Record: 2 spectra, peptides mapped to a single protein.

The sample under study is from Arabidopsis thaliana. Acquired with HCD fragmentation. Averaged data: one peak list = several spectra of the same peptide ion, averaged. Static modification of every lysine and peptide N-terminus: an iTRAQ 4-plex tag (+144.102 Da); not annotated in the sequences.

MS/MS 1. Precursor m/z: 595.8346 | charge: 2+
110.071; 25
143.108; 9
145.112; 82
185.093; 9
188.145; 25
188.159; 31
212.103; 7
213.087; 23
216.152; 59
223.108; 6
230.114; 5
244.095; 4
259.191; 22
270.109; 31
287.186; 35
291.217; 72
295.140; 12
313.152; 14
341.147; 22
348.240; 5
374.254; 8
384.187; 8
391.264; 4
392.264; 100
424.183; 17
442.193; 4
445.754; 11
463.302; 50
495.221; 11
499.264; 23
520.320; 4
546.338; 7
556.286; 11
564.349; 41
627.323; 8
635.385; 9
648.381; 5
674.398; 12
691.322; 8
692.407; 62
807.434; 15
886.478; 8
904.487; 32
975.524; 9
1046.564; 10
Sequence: AAPDGATATK, probability 0.99
Explained peaks: 392.264 is y2+, 145.112 is intact tag, 291.217 is y1+, 692.407 is y6+, 463.302 is y3+, 564.349 is y4+, 287.186 is b2+, 904.487 is y8+, 270.109 is internal PDG, 213.087 is internal PD, 499.264 is b4+, 259.191 is a2+, 341.147 is internal APDG, 807.434 is y7+, 674.398 is y6-H2O+, 556.286 is b5+, 975.524 is y9+, 185.093 is internal PD-CO, 635.385 is y5+, 374.254 is y2-H2O+, 627.323 is b6+, 886.478 is y8-H2O+, 546.338 is y4-H2O+, 212.103 is internal GAT-H2O, 230.114 is internal GAT, 442.193 is internal PDGAT, 244.095 is internal DGA

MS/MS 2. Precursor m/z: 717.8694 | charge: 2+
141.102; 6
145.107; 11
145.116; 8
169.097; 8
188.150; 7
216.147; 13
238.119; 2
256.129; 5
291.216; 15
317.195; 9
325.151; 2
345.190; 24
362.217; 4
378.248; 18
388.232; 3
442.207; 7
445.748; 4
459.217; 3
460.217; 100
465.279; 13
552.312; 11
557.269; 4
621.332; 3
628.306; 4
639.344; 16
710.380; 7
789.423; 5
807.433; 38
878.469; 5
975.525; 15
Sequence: AEDPAPASSSSK, probability 0.99
Explained peaks: 460.217 is b3+, 807.433 is y7+, 345.190 is b2+, 378.248 is y2+, 639.344 is y5+, 291.216 is y1+, 975.525 is y9+, 216.147 is b1+, 465.279 is y3+, 145.107 is intact tag, 552.312 is y4+, 317.195 is a2+, 169.097 is internal PA, 442.207 is b3-H2O+, 710.380 is y6+, 188.150 is a1+, 141.102 is internal PA-CO, 789.423 is y7-H2O+, 878.469 is y8+, 256.129 is internal PAS, 628.306 is b5+, 557.269 is b4+, 621.332 is y5-H2O+, 238.119 is internal PAS-H2O

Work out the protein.
Photosystem I reaction center subunit IV A, chloroplastic (PSAE1, Q9S831).

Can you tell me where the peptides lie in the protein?
AEDPAPASSSSK (46-57), AAPDGATATK (64-73).

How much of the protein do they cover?
They account for 22 of the protein's 143 residues (15%).